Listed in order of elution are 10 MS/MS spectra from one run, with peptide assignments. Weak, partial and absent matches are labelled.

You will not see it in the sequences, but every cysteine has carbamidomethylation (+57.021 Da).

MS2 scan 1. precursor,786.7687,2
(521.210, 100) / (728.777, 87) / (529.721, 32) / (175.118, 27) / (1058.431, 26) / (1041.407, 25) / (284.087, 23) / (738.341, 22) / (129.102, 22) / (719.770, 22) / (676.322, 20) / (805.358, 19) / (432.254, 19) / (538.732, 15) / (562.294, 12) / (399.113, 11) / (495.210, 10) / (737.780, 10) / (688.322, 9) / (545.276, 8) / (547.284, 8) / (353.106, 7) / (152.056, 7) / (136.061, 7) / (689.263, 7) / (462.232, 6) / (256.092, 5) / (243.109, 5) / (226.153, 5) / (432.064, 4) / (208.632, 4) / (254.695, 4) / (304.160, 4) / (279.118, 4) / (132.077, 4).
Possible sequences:
1. [-17.0265]-QGDDSS[+79.9663]DEEDKER [good]
2. [-17.0265]-QGDDS[+79.9663]SDEEDKER [speculative]
These differ only in where the modification sits.
Order not fixed by the main ion series: Q1-D3, S5-D7
Labelled peaks (best match): y1 at 175.118; a3 at 256.092; b3 at 284.087; y2 at 304.160; b4 at 399.113; y3 at 432.254; y8-98^2+ at 495.210; y4 at 547.284; y5 at 676.322; precursor-98^2+ at 737.780; y6 at 805.358

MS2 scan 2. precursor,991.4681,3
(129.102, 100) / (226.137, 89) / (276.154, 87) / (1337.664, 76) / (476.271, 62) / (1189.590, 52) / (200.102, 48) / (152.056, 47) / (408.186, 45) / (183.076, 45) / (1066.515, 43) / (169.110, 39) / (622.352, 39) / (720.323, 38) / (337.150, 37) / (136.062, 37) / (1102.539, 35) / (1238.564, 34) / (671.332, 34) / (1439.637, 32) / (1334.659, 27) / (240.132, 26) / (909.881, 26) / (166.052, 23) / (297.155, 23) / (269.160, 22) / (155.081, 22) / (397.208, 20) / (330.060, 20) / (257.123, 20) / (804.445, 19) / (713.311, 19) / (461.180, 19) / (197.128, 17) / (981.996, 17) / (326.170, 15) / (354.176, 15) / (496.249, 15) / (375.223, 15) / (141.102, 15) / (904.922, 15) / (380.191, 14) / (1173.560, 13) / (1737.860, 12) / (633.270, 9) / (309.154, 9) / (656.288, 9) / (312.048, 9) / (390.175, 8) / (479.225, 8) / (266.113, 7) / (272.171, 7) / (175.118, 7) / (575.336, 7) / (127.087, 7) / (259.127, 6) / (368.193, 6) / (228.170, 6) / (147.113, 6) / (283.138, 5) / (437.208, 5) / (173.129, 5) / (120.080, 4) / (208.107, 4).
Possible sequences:
1. AQGPAASAEEPKPVEAPAANS[+79.9663]DQTVTVKE [good]
Order not fixed by the main ion series: A1-Q2, S7-A16, P17-D22, Q23-T24, K28-E29
Labelled peaks: b2-17 at 183.076; b2 at 200.102; int. PAA at 240.132; b3 at 257.123; y2-17 at 259.127; y2 at 276.154; int. QGP at 283.138; int. GPAA at 297.155; int. PVE at 326.170; b4-17 at 337.150; b4 at 354.176; y3 at 375.223; int. PVEA at 397.208; b5-17 at 408.186; y4 at 476.271; b6-17 at 479.225; b6 at 496.249; y5 at 575.336; int. PKPVEA at 622.352; y13-98^2+ at 671.332; y13^2+ at 720.323; y7 at 804.445; y10-98 at 1102.539; y13 at 1439.637; y17-98 at 1737.860

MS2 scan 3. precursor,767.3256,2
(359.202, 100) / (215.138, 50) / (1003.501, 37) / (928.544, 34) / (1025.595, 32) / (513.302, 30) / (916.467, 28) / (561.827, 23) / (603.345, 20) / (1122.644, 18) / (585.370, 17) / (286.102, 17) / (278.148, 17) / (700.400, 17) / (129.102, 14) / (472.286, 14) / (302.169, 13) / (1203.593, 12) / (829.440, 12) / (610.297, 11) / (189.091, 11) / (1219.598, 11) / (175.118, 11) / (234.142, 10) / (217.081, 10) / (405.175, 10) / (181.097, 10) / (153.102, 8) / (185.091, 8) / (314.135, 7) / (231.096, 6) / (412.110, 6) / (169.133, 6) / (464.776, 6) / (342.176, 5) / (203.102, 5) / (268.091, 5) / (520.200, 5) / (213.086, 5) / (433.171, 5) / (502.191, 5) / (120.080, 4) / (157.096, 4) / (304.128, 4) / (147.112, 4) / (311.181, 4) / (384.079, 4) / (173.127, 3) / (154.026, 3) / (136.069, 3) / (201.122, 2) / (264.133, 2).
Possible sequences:
1. SES[+79.9663]FSSEDLIPSR [firm]
Order not fixed by the main ion series: S1-E2, P11-S12
Labelled peaks: immonium F at 120.080; int. PS-28 at 157.096; y1 at 175.118; int. PS at 185.091; b2 at 217.081; b3-98 at 286.102; y3-17 at 342.176; y3 at 359.202; b3 at 384.079; b4-98 at 433.171; y4 at 472.286; b5-98 at 520.200; y5 at 585.370; y11-98^2+ at 610.297; y6 at 700.400; y7 at 829.440; y8 at 916.467; y9 at 1003.501; y11-98 at 1219.598

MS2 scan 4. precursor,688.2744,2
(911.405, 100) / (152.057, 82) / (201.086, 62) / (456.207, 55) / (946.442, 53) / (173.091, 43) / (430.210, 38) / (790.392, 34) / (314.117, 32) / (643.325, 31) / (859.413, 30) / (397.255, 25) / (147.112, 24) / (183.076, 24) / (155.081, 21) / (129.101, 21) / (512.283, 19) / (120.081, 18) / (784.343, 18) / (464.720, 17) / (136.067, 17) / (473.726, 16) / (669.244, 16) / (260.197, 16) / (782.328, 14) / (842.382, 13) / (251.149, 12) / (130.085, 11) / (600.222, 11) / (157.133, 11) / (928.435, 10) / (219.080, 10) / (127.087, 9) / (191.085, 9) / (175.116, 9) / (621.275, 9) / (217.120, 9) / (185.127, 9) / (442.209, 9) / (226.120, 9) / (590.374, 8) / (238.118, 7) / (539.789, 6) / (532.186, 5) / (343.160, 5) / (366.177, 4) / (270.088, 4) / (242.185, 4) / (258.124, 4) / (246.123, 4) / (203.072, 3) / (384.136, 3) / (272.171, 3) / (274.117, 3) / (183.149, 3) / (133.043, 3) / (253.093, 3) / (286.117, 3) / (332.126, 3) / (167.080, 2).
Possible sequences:
1. EAMSS[+79.9663]FMDHLK [firm]
Order not fixed by the main ion series: E1-A2, S4-S5
Labelled peaks: immonium F at 120.081; y1-18 at 129.101; y1-17 at 130.085; y1 at 147.112; a2 at 173.091; b2-18 at 183.076; int. MS-28 at 191.085; b2 at 201.086; int. MS at 219.080; y2-18 at 242.185; int. HL at 251.149; int. DH at 253.093; y2 at 260.197; b3-18 at 314.117; b3 at 332.126; int. DHL at 366.177; int. MDH at 384.136; y3 at 397.255; y7-98^2+ at 430.210; y8-98^2+ at 473.726; y4 at 512.283; y5 at 643.325; y6 at 790.392; y7-98 at 859.413; y8-98 at 946.442

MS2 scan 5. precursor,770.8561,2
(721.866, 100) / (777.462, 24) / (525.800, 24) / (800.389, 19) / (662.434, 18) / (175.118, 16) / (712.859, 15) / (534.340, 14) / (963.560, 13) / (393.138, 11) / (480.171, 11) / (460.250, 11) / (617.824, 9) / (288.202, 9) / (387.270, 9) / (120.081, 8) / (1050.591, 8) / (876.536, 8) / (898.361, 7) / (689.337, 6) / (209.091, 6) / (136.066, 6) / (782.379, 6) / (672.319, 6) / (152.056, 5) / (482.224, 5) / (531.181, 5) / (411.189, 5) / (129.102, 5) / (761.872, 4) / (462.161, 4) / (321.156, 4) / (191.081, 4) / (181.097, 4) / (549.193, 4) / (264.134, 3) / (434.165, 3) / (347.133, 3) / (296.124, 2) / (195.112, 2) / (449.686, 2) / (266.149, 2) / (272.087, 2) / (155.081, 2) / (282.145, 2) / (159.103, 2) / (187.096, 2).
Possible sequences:
1. [-17.0265]-QPS[+79.9663]DSSVDKFVLR [firm]
Order not fixed by the main ion series: Q1-P2, S3-D4
Labelled peaks: immonium F at 120.081; y1 at 175.118; a2 at 181.097; b2-18 at 191.081; b2 at 209.091; y2 at 288.202; y3 at 387.270; b4-98 at 393.138; b5-98 at 480.171; y9^2+ at 525.800; y4 at 534.340; y11-98^2+ at 617.824; y5 at 662.434; precursor-98^2+ at 721.866; y6 at 777.462; y7 at 876.536; y8 at 963.560; y9 at 1050.591

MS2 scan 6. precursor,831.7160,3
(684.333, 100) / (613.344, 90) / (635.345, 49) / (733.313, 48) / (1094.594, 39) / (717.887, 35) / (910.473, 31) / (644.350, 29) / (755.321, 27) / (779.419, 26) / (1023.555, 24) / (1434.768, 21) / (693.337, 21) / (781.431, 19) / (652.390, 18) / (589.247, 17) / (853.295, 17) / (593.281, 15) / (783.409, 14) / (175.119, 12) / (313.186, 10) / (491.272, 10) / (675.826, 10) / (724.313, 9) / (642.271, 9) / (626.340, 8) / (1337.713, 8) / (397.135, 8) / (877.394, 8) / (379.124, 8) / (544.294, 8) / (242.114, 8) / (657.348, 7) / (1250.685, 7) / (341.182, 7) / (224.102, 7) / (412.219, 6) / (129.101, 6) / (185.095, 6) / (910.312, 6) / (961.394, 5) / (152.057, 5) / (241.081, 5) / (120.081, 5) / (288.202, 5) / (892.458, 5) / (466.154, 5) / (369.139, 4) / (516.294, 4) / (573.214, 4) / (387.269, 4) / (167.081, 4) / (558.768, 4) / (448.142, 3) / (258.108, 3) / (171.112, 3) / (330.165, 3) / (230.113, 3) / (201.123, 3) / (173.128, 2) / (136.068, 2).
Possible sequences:
1. QESS[+79.9663]SSLEMPSGVALEEGAHVLR [speculative]
2. QES[+79.9663]SSSLEMPSGVALEEGAHVLR [speculative]
3. QESSSS[+79.9663]LEMPSGVALEEGAHVLR [speculative]
4. QESSS[+79.9663]SLEMPSGVALEEGAHVLR [speculative]
These differ only in where the modification sits.
Labelled peaks (best match): y1 at 175.119; int. PSG-18 at 224.102; a2 at 230.113; b2-17 at 241.081; int. PSG at 242.114; b2 at 258.108; y2 at 288.202; int. SLE at 330.165; int. PSGV at 341.182; y3 at 387.269; int. PSGVA at 412.219; y6 at 652.390; y14^2+ at 717.887; y7 at 781.431; y15^2+ at 783.409; y8-18 at 892.458; b8-18 at 910.312; y8 at 910.473; b9-98 at 961.394; y9 at 1023.555; y10 at 1094.594; y12 at 1250.685; y13 at 1337.713; y14 at 1434.768

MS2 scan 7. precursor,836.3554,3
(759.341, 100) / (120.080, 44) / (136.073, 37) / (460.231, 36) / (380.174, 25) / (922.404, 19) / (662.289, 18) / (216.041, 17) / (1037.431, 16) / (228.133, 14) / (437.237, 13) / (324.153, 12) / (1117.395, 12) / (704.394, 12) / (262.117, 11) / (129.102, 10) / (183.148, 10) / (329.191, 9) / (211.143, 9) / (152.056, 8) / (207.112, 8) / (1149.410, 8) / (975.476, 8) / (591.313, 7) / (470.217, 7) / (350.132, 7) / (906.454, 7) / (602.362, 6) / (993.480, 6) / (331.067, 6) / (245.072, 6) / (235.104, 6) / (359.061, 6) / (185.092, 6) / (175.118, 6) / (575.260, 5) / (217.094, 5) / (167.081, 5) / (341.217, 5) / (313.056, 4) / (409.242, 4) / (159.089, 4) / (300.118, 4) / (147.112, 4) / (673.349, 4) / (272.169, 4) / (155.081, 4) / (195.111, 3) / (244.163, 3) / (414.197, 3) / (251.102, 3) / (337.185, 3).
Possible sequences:
1. LPPEPGLSDSYS[+79.9663]FDYPSDMGPR [tentative]
2. LPPEPGLSDSY[+79.9663]SFDYPSDMGPR [tentative]
These differ only in where the modification sits.
Labelled peaks (best match): immonium F at 120.080; immonium Y at 136.073; int. PG at 155.081; int. PS-18 at 167.081; y1 at 175.118; a2 at 183.148; int. PS at 185.092; int. PP at 195.111; b2 at 211.143; int. SY at 251.102; y2 at 272.169; int. PSD at 300.118; int. YS[+79.9663]-18 at 313.056; int. PPE at 324.153; y3 at 329.191; int. YS[+79.9663] at 331.067; y7^2+ at 380.174; a4 at 409.242; b4 at 437.237; y4 at 460.231; y5 at 575.260; b6 at 591.313; y6 at 662.289; b7 at 704.394; y7 at 759.341; b9 at 906.454; y8 at 922.404; b10-18 at 975.476; b10 at 993.480; y9 at 1037.431

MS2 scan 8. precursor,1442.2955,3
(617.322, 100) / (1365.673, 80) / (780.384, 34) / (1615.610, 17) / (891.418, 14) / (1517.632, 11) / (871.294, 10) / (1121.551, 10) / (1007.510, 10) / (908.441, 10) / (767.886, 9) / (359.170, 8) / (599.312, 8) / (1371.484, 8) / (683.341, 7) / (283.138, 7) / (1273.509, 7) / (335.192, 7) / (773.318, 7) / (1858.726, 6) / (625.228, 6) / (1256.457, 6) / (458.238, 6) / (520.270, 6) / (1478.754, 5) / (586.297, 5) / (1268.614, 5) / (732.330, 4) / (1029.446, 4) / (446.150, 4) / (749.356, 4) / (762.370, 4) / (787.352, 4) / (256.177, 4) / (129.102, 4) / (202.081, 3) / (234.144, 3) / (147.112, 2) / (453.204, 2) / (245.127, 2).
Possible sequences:
1. VRS[+79.9663]SDMDQQEDMISGVENSNVSENDIPFNVQYPGQTSK [tentative]
2. VRSS[+79.9663]DMDQQEDMISGVENSNVSENDIPFNVQYPGQTSK [speculative]
These differ only in where the modification sits.
Labelled peaks (best match): y1-18 at 129.102; y1 at 147.112; int. NS at 202.081; y2 at 234.144; int. PF at 245.127; b2 at 256.177; int. PGQ at 283.138; y3 at 335.192; int. PFN at 359.170; int. SEND at 446.150; int. PFNV at 458.238; y5 at 520.270; int. PFNVQ at 586.297; y6-18 at 599.312; y6 at 617.322; b5 at 625.228; y12^2+ at 683.341; int. PFNVQY at 749.356; y7-18 at 762.370; b7-98 at 773.318; y7 at 780.384; b7 at 871.294; y8-17 at 891.418; y8 at 908.441; y9 at 1007.510; b9-98 at 1029.446; y10 at 1121.551; b10 at 1256.457; y11 at 1268.614; b11-98 at 1273.509; y12 at 1365.673; b11 at 1371.484; y13 at 1478.754; b13-98 at 1517.632; b13 at 1615.610; b16 at 1858.726

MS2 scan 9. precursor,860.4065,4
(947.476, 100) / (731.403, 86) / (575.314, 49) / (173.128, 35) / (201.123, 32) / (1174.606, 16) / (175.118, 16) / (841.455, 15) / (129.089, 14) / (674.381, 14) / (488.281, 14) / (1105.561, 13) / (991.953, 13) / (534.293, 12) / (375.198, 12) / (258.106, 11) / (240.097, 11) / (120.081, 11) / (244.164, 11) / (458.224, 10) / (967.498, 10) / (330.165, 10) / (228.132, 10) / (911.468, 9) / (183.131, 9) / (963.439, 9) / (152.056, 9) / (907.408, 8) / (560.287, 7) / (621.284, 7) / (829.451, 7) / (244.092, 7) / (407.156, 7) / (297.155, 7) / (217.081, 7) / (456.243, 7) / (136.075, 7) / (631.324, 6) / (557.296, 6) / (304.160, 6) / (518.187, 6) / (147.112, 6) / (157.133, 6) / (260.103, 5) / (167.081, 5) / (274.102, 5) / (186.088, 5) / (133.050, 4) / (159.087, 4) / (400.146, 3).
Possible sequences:
1. SLEQYDQVLDGAHGAS[+79.9663]LTDLANLSEGVSLAER [fair]
2. SLEQYDQVLDGAHGASLT[+79.9663]DLANLSEGVSLAER [speculative]
These differ only in where the modification sits.
Labelled peaks (best match): immonium Y at 136.075; a2 at 173.128; y1 at 175.118; int. AN at 186.088; b2 at 201.123; int. TD at 217.081; int. QV at 228.132; int. EQ-18 at 240.097; int. DQ at 244.092; int. EQ at 258.106; int. SEG at 274.102; y2 at 304.160; b3 at 330.165; y3 at 375.198; int. QYD at 407.156; int. DQVL at 456.243; b4 at 458.224; y4 at 488.281; y5 at 575.314; b5 at 621.284; y6 at 674.381; y7 at 731.403; y9 at 947.476; b8 at 963.439; b19-98^2+ at 991.953; y11 at 1174.606

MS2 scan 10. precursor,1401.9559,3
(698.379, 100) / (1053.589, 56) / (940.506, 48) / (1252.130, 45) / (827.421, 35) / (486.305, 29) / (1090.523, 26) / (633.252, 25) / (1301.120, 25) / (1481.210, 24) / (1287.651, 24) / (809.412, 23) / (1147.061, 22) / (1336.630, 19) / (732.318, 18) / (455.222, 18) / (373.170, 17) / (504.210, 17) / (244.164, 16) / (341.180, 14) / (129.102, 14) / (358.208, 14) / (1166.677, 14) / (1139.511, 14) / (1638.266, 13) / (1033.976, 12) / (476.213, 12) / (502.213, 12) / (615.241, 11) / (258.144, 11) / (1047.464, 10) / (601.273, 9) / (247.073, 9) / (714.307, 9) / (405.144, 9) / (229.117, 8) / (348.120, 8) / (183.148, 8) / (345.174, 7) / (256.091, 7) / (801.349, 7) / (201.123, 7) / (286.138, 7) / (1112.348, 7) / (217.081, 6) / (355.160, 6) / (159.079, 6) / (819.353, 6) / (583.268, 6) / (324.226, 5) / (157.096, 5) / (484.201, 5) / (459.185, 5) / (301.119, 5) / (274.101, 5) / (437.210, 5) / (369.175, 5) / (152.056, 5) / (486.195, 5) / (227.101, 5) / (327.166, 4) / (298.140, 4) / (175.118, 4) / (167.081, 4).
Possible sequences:
1. MDTGVEVSDIGSQDAPIILS[+79.9663]DS[+79.9663]EEEEMIILEPDKNPK [firm]
Order not fixed by the main ion series: M1-D2, D9-I10, G11-M27, P32-D33, P36-K37
Labelled peaks: y1-18 at 129.102; int. GV at 157.096; int. VE-28 at 201.123; int. DT at 217.081; int. EP at 227.101; int. VE at 229.117; y2 at 244.164; b2 at 247.073; int. DTG-18 at 256.091; int. TGV at 258.144; int. DTG at 274.101; int. GVE at 286.138; int. PII at 324.226; y3-17 at 341.180; b3 at 348.120; y3 at 358.208; int. DTGV at 373.170; b4 at 405.144; int. PDKN at 455.222; a5 at 476.213; b5-18 at 486.195; y4 at 486.305; b5 at 504.210; b6-18 at 615.241; b6 at 633.252; y6 at 698.379; b7-18 at 714.307; b7 at 732.318; y7-18 at 809.412; b8 at 819.353; y7 at 827.421; y8 at 940.506; b10 at 1047.464; y9 at 1053.589; y19-98^2+ at 1139.511; y10 at 1166.677; y22-98^2+ at 1301.120; y23-98^2+ at 1336.630

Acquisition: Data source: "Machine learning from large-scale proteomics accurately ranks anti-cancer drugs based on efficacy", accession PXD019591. Taxonomy: Homo sapiens. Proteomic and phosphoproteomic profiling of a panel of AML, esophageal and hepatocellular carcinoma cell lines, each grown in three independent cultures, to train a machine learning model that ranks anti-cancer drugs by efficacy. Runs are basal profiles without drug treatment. Sample conditions: material: cancer cell line. Enzyme used for proteolysis: trypsin. The data come from Q Exactive Plus.